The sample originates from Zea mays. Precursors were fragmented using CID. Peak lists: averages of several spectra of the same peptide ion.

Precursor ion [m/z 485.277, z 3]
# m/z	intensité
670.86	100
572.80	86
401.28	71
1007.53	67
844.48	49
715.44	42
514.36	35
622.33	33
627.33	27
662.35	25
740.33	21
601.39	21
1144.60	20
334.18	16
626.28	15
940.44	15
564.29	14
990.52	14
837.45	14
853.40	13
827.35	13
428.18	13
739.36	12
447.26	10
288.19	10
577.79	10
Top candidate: IPVHYENSLLIR
Certainty: 99%
Other possibilities: none found
Molecular formula: C67H108N18O18
Calculated mass: 1452.8089 Da
Backbone bonds with an ion: 10 of 11
Order not shown by the fragments: I11-R12
Ions assigned: 288.19 (y2); 334.18 (internal PVH); 401.28 (y3); 447.26 (b4); 514.36 (y4); 564.29 (y9-NH3++); 572.80 (y9++); 601.39 (y5); 622.33 (y10++); 626.28 (internal PVHYE); 662.35 (y11-NH3++); 670.86 (y11++); 715.44 (y6); 739.36 (b6); 740.33 (internal PVHYEN); 844.48 (y7); 853.40 (b7); 940.44 (b8); 990.52 (y8-NH3); 1007.53 (y8); 1144.60 (y9)